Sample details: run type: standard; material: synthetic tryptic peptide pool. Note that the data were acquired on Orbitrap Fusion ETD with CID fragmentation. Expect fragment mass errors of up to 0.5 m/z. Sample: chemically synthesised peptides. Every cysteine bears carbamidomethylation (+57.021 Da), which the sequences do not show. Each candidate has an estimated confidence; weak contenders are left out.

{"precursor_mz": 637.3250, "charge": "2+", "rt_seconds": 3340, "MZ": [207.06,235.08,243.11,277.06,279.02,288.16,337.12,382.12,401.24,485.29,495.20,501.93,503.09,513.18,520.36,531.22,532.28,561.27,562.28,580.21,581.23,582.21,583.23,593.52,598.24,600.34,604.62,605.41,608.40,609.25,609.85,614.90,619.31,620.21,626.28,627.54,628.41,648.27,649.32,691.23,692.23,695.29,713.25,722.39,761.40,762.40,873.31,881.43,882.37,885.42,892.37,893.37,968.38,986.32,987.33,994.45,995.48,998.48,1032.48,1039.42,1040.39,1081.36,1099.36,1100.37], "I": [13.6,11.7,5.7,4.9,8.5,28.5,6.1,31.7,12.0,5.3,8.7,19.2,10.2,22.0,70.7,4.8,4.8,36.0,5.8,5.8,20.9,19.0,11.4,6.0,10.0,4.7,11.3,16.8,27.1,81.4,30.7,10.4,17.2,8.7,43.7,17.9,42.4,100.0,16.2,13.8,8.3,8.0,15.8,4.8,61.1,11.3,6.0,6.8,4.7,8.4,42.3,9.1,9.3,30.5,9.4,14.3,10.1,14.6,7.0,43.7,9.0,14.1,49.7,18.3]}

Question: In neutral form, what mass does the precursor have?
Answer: 1272.635 Da, which is the difference m/z − 1.00728 multiplied by 2.

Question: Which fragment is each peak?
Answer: 288.16 y(2) +IR; 401.24 y(3) +L; 561.27 y(4) +C; 648.27 y(5) +S; 761.40 y(6) +L; 892.37 y(7) +M; 1039.42 y(8) +F; 520.36 y(8)^2; 235.08 b(2) +SF; 382.12 b(3) +F; 513.18 b(4) +M; 626.28 b(5) +L; 713.25 b(6) +S; 873.31 b(7) +C; 986.32 b(8) +L; 1099.36 b(9) +I; 495.20 b(4)-18; 695.29 b(6)-18; 968.38 b(8)-18; 1081.36 b(9)-18; 207.06 a(2); 485.29 a(4); 598.24 a(5); 628.41 precursor-18^2; 562.28 y(4) 13C; 649.32 y(5) 13C; 762.40 y(6) 13C; 893.37 y(7) 13C; 987.33 b(8) 13C; 1040.39 y(8) 13C; 1100.37 b(9) 13C

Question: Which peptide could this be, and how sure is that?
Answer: SFFMLSCLIR [0.99]

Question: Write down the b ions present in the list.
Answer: b2, b3, b4, b5, b6, b7, b8 and b9.

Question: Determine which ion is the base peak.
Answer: You are looking at y(5) at m/z 648.27, which corresponds to the last 5 residues (SCLIR), charge 1+.

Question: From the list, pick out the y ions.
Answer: y2, y3, y4, y5, y6, y7 and y8.